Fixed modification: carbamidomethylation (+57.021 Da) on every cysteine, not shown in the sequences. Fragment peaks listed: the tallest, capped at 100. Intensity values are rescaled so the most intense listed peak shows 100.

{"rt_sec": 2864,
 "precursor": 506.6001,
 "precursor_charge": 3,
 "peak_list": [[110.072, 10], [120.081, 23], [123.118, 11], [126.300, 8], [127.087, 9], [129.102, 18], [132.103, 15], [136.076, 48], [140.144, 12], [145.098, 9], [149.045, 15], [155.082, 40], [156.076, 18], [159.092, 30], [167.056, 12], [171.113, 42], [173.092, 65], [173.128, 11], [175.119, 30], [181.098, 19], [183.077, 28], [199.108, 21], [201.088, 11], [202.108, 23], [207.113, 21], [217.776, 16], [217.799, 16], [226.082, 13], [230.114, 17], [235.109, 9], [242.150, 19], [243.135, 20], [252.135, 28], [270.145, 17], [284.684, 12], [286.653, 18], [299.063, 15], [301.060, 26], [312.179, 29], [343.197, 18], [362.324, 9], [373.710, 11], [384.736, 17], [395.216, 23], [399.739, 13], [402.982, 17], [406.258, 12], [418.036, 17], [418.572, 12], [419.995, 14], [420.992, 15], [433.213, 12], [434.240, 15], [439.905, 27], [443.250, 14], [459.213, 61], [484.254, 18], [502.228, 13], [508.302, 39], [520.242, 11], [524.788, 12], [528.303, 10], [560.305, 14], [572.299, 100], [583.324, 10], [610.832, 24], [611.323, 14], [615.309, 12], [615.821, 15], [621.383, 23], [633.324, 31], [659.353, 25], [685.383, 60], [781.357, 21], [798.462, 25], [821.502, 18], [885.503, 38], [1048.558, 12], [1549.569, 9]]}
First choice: EAPTAYSLLIM(ox)HR
ID confidence: very strong
Next best: none
Mods: oxidation on M11 | Molecular formula: C67H108N18O20S | Backbone bonds with an ion: 11 of 12 | Taxon: Homo sapiens | Order not shown by the fragments: E1-A2
Interpreted peaks: 110.072: imm. H | 136.076: imm. Y | 171.113: int PT-CO | 173.092: a2 | 175.119: y1 | 181.098: int PT-H2O | 183.077: b2-H2O | 199.108: int PT | 201.088: b2 | 207.113: int AY-CO | 230.114: y3 2+ | 235.109: int AY | 270.145: a3 | 286.653: y4 2+ | 312.179: y2 | 343.197: y5 2+ | 395.216: y3-CH4SO | 399.739: y6 2+ | 433.213: int PTAY | 434.240: y7-H2O 2+ | 439.905: y11 3+ | 443.250: y7 2+ | 459.213: y3 | 508.302: y4-CH4SO | 520.242: int PTAYS | 524.788: y8 2+ | 528.303: y9-CH4SO 2+ | 560.305: y9 2+ | 572.299: y4 | 610.832: y10 2+ | 621.383: y5-CH4SO | 633.324: int PTAYSL | 659.353: y11 2+ | 685.383: y5 | 798.462: y6 | 821.502: y7-CH4SO | 885.503: y7 | 1048.558: y8

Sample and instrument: The sample was taken from Homo sapiens. The protease used was trypsin. Mass spectrometer Q Exactive, fragmentation HCD.